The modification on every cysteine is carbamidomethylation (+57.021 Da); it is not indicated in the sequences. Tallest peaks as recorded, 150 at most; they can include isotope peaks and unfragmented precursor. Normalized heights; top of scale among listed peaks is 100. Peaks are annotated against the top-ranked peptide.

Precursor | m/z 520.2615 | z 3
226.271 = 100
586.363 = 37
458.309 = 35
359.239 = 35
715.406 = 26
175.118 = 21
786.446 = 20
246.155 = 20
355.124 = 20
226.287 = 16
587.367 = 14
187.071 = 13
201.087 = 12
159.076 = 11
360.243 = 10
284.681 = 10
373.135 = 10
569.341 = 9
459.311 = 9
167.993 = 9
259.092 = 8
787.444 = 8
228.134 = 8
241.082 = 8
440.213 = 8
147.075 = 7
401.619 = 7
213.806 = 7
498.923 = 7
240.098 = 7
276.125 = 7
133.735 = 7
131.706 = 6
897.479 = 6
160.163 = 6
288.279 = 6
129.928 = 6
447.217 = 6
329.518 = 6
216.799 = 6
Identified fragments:
175.12	y1
246.16	y2
359.24	y3
458.31	y4
586.36	y5
715.41	y6
786.45	y7
259.09	b2
373.14	b3
569.34	y5-NH3
897.48	y8-H2O
241.08	b2-H2O
355.12	b3-H2O
159.08	TG internal
187.07	GE internal
201.09	EA internal
228.13	NL internal
360.24	y3 isotope
459.31	y4 isotope
587.37	y5 isotope
787.44	y7 isotope
Likeliest peptide: EENLTGEAEQVLAR (near certain, 99%)
PTMs: none
Chemical formula: C64H107N19O26
Calculated monoisotopic mass: 1557.7635 Da
Explained intensity: 59%
Bond coverage: 9 of 13
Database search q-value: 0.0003
Protein's organism: Chlamydomonas reinhardtii

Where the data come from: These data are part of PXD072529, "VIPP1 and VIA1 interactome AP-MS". The study covers Synechocystis sp. PCC 6803 and Chlamydomonas reinhardtii. Conditions of this sample: extract: co-immunoprecipitation eluate, in-gel trypsin digest. Protease used: trypsin. MS/MS fragmentation: HCD.